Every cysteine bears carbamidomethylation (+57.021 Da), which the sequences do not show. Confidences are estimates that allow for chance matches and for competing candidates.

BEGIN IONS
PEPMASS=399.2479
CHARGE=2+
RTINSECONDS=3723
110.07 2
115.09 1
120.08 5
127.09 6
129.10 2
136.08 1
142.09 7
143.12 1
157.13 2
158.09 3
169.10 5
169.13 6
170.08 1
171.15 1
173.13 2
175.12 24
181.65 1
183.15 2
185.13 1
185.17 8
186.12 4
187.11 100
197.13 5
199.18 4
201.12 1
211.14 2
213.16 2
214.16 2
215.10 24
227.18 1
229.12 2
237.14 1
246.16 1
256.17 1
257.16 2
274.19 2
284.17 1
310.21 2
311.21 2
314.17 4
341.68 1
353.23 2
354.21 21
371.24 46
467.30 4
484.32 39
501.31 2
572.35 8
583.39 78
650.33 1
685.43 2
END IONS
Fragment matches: y_1-NH3 at 158.09, PV-CO internal at 169.13, y_1 at 175.12, LP-CO internal at 183.15, VL-CO internal at 185.17, a_2 at 187.11, PV internal at 197.13, LP internal at 211.14, VL internal at 213.16, b_2 at 215.10, y_2-NH3 at 257.16, y_2 at 274.19, VLP internal at 310.21, b_3 at 314.17, y_3-H2O at 353.23, y_3-NH3 at 354.21, y_3 at 371.24, y_4-NH3 at 467.30, y_4 at 484.32, y_5 at 583.39
Peptide: DVVLPVR
Probability correct: 99%
Lower-ranked matches: -
Modifications: none | Measured neutral mass: 796.481 Da | Residues the ladder does not order: D1-V2

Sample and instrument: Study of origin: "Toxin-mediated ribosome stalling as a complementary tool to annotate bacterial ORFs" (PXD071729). The sample was sourced from Mycobacterium tuberculosis H37Rv. Protease used: trypsin. Source instrument: Orbitrap Eclipse.